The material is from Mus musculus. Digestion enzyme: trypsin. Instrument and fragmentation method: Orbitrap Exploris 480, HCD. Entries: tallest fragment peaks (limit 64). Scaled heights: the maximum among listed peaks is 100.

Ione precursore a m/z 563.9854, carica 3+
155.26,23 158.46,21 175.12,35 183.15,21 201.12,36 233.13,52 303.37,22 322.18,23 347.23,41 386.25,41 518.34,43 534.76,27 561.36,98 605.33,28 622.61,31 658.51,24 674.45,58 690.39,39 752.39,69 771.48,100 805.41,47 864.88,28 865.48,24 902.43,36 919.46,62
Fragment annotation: y3 = 347.23 | y5 = 561.36 | y6 = 674.45 | y7++ = 386.25 | b4 = 518.34 | b6 = 690.39 | b7 = 805.41 | b8 = 919.46 | b8-NH3 = 902.43 | internal TV = 201.12
Peptide matches:
- KIYIGDDNPLTLTVK: 99%
Modified residues: none
Molecular formula: C77H128N18O24
Theoretical neutral mass: 1688.9349 Da
Precursor mass error: -0.3 ppm
Intensity explained: 49%
Cleavages seen: 7 of 14
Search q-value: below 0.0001
Taxon: Mus musculus
Observed mass: 1688.934 Da